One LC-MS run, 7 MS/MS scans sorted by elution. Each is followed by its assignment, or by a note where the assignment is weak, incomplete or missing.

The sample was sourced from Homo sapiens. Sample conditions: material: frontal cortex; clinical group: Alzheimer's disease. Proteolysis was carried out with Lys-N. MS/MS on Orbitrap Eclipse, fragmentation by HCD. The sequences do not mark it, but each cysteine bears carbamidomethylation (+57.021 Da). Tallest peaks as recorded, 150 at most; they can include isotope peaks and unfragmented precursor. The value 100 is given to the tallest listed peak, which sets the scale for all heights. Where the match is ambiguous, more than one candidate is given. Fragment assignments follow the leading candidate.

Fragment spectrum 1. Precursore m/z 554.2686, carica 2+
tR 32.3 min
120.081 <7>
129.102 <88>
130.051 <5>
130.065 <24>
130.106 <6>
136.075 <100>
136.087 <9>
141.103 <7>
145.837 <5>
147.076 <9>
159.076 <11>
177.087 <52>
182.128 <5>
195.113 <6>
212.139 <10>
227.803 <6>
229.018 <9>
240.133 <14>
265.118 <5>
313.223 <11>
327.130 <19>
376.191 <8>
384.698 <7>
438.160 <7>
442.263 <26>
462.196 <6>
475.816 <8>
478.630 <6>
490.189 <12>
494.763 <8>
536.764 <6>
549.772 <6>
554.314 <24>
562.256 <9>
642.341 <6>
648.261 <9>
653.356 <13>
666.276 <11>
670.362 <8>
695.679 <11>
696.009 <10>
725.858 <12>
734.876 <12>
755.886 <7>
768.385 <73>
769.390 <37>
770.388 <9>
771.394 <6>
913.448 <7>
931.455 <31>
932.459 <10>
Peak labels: 177.087 -> y2+, 666.276 -> y6+, 313.223 -> b3+, 442.263 -> b4+, 653.356 -> b6+, 768.385 -> b7+, 384.698 -> b7++, 931.455 -> b8+, 159.076 -> y2-H2O+, 648.261 -> y6-H2O+, 182.128 -> b2-H2O+, 376.191 -> b7-NH3++, 913.448 -> b8-H2O+, 265.118 -> internal YT, 327.130 -> internal PND, 490.189 -> internal PNDY, 136.075 -> imm Y, 769.390 -> b7+ isotope, 770.388 -> b7+ 2nd isotope, 771.394 -> b7+ 3rd isotope, 932.459 -> b8+ isotope
Proposed sequence: KAIEPNDYTG
Confidence: 99%
Monoisotopic mass: 1106.5244 Da
Protein: Gamma-glutamylcyclotransferase (GGCT, O75223)
Location: 161-170
Protein's organism: Homo sapiens

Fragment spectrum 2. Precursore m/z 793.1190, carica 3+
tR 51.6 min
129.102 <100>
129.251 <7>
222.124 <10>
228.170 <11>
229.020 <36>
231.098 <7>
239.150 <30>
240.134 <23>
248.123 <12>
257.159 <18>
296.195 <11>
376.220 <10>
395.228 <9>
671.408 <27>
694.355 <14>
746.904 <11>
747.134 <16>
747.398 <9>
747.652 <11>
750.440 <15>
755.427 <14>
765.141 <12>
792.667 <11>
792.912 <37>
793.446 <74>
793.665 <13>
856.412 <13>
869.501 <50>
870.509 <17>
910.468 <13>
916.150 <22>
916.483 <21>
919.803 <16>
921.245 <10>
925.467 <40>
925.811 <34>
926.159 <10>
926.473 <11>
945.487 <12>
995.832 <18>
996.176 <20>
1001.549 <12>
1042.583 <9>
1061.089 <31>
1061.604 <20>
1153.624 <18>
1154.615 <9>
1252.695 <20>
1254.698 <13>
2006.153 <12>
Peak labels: 248.123 -> y2+, 376.220 -> y3+, 671.408 -> y6+, 869.501 -> y8+, 1254.698 -> y12+, 1061.089 -> y20++, 257.159 -> b2+, 1001.549 -> b19++, 231.098 -> y2-NH3+, 755.427 -> y7-NH3+, 2006.153 -> y19-H2O+, 239.150 -> b2-H2O+, 240.134 -> b2-NH3+, 296.195 -> internal PVV, 395.228 -> internal VPTP, 870.509 -> y8+ isotope
Proposed sequence: KQPLATQKDLTGQVPTPVVKQT
Confidence: 90%
Monoisotopic mass: 2376.3377 Da
Protein: Microtubule-associated protein 1B (MAP1B, P46821)
Location: 512-533
Protein's organism: Homo sapiens

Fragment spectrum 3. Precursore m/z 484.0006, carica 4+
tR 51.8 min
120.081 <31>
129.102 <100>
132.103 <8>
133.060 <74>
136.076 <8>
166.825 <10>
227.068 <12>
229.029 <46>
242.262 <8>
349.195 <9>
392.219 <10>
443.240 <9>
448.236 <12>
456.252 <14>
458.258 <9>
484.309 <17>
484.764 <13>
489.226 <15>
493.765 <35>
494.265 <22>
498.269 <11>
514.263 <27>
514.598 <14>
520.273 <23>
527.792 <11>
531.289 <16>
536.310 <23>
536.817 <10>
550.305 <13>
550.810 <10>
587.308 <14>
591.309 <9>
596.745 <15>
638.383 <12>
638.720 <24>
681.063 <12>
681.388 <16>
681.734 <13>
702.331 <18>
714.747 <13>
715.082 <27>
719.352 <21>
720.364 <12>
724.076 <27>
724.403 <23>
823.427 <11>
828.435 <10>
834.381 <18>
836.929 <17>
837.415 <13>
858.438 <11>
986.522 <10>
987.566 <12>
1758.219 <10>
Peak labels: 133.060 -> y1+, 531.289 -> y4+, 719.352 -> y6+, 834.381 -> y7+, 986.522 -> b9+, 493.765 -> b9++, 550.305 -> b10++, 520.273 -> b14+++, 514.263 -> y4-NH3+, 702.331 -> y6-NH3+, 456.252 -> b8-H2O++, 494.265 -> b9++ isotope, 550.810 -> b10++ isotope
Proposed sequence: KEETRLATGLDGMRIEN
Confidence: 90%
Monoisotopic mass: 1931.9735 Da
Protein: Opioid-binding protein/cell adhesion molecule (OPCML, Q14982)
Location: 258-274
Protein's organism: Homo sapiens

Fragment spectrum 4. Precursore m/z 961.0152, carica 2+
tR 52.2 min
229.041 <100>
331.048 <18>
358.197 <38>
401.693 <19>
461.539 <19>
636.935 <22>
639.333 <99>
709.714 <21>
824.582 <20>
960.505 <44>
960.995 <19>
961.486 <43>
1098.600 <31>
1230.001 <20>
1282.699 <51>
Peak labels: 358.197 -> y3+, 639.333 -> y6+, 1098.600 -> b11+, 1282.699 -> b13+
Proposed sequence: KVSPSKSPSLSPSPPSPLE
Confidence: 60%
Close rivals: something else (40%)

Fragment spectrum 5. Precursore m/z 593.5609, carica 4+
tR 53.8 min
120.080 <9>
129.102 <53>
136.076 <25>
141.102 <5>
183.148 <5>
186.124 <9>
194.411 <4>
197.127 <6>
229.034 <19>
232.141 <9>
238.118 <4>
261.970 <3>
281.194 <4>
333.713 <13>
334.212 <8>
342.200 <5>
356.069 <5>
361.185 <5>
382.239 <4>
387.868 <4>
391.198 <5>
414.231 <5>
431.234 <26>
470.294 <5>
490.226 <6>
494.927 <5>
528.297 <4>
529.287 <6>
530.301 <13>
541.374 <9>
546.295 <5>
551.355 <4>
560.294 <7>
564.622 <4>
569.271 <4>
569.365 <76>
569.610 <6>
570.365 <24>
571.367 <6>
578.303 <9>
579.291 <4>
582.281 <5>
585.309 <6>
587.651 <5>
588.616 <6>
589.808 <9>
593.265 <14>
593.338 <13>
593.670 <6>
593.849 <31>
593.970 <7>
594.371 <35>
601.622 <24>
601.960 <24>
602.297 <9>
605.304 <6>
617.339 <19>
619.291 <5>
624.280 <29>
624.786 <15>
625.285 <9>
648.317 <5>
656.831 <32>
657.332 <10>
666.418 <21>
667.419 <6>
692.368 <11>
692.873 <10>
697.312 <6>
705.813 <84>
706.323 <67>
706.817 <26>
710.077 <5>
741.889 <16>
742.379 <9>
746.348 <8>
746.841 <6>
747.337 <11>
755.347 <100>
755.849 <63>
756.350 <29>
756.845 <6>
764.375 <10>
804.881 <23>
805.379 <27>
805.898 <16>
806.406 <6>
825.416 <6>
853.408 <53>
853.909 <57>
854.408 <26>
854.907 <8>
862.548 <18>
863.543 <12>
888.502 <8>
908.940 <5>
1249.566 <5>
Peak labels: 232.141 -> y2+, 361.185 -> y3+, 490.226 -> y4+, 747.337 -> y6+, 624.280 -> y10++, 705.813 -> y11++, 755.347 -> y12++, 804.881 -> y13++, 853.408 -> y14++, 569.271 -> y14+++, 601.622 -> y15+++, 470.294 -> b4+, 569.365 -> b5+, 666.418 -> b6+, 333.713 -> b6++, 382.239 -> b7++, 862.548 -> b8+, 697.312 -> y11-NH3++, 746.348 -> y12-H2O++, 551.355 -> b5-H2O+, 541.374 -> a5+, 197.127 -> internal VP, 342.200 -> internal VLE, 546.295 -> internal PVVYS, 136.076 -> imm Y, 334.212 -> b6++ isotope, 569.610 -> y14+++ isotope, 570.365 -> b5+ isotope, 571.367 -> b5+ 2nd isotope, 601.960 -> y15+++ isotope, 602.297 -> y15+++ 2nd isotope, 624.786 -> y10++ isotope, 625.285 -> y10++ 2nd isotope, 667.419 -> b6+ isotope, 755.849 -> y12++ isotope, 756.350 -> y12++ 2nd isotope, 756.845 -> y12++ 3rd isotope, 805.379 -> y13++ isotope, 853.909 -> y14++ isotope, 854.408 -> y14++ 2nd isotope, 854.907 -> y14++ 3rd isotope
Proposed sequence: KVLEVPPVVYSRQEQEEEGR
Confidence: 99%
Monoisotopic mass: 2370.2179 Da
Protein: Cytosolic acyl coenzyme A thioester hydrolase (ACOT7, O00154)
Location: 172-191
Protein's organism: Homo sapiens

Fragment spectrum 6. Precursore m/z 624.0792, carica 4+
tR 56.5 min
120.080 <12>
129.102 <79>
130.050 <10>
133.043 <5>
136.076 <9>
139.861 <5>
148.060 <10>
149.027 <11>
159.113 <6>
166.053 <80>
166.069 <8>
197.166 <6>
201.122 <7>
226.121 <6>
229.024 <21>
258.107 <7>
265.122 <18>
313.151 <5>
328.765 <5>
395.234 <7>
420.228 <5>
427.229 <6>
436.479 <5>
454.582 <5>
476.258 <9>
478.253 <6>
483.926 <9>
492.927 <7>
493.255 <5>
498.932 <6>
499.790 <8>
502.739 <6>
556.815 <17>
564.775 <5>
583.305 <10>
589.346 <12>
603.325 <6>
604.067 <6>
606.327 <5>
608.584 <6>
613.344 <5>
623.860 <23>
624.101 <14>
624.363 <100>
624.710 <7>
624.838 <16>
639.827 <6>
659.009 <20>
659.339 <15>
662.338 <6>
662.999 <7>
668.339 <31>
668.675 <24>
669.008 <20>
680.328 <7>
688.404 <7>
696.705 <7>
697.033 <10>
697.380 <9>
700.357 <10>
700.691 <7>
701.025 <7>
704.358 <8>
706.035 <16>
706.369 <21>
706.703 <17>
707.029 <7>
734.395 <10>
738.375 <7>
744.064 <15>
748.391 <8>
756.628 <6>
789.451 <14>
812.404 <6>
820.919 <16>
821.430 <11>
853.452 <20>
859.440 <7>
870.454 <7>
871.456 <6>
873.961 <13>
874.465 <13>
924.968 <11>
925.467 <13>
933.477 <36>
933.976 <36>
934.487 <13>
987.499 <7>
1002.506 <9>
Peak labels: 166.053 -> y1+, 265.122 -> y2+, 853.452 -> y7+, 427.229 -> y7++, 812.404 -> y14++, 420.228 -> b3+, 499.790 -> b8++, 556.815 -> b9++, 820.919 -> b14++, 933.477 -> b16++, 668.339 -> b17+++, 706.035 -> b18+++, 201.122 -> y2-CH4SO+, 395.234 -> y7-CH4SO++, 924.968 -> b16-NH3++, 313.151 -> internal PNT, 476.258 -> internal PQHL, 589.346 -> internal PQHLL, 136.076 -> imm Y, 668.675 -> b17+++ isotope, 669.008 -> b17+++ 2nd isotope, 706.369 -> b18+++ isotope, 706.703 -> b18+++ 2nd isotope, 925.467 -> b16-NH3++ isotope, 933.976 -> b16++ isotope
Proposed sequence: KYQLSIHKNPNTSEPQHLLVM(ox)
Confidence: 99%
Monoisotopic mass: 2492.2846 Da
Protein: Sodium/potassium-transporting ATPase subunit alpha-1 (ATP1A1, P05023)
Location: 487-507
Protein's organism: Homo sapiens

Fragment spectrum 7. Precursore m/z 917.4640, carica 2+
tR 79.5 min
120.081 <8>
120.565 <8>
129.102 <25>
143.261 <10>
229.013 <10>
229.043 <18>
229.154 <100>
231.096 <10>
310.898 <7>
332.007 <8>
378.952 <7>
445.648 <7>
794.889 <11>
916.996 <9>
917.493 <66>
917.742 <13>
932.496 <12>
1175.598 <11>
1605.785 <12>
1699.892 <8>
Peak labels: 229.154 -> y2+, 932.496 -> b9+, 1175.598 -> b12+, 1605.785 -> b16+, 794.889 -> b16-NH3++, 231.096 -> internal TE, 120.081 -> imm F
Proposed sequence: KVFSNGADLSGVTEEAPL
Confidence: 60%
Close rivals: something else (40%)